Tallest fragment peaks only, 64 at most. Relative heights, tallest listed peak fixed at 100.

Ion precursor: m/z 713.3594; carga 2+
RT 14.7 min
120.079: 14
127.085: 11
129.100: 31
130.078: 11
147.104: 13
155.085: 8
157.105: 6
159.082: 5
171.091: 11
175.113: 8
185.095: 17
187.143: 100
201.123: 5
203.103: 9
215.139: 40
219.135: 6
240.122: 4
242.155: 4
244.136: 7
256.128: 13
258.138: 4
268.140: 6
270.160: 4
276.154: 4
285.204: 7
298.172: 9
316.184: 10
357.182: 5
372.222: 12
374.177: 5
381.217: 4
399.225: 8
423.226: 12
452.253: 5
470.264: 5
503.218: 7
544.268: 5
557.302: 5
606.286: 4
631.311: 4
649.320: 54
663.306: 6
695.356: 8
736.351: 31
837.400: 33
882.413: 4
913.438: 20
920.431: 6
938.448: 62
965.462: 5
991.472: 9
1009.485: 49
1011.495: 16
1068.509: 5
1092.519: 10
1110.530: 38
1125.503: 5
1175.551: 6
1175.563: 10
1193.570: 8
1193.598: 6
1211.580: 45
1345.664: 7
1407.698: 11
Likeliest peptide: TLTTATTSPEFEK (confidence 99%)
Formula: C62H100N14O24
Theoretical neutral mass: 1424.7035 Da
Error: +0.5 ppm
Intensity explained: 62%
Bond coverage: 9 of 12
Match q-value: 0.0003
Neutral mass: 1424.704 Da
Ion assignments:
ion	m/z
immonium F	120.079
a2	187.143
internal TT	203.103
b2	215.139
y2	276.154
b3-H2O	298.172
b3	316.184
b4-H2O	399.225
y3	423.226
b5-H2O	470.264
y5-H2O	631.311
y5	649.320
y6	736.351
y7	837.400
y8-H2O	920.431
y8	938.448
y9-H2O	991.472
y9	1009.485
y10-H2O	1092.519
y10	1110.530
y11-H2O	1193.570
y11	1211.580

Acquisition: The peptides result from digestion with trypsin.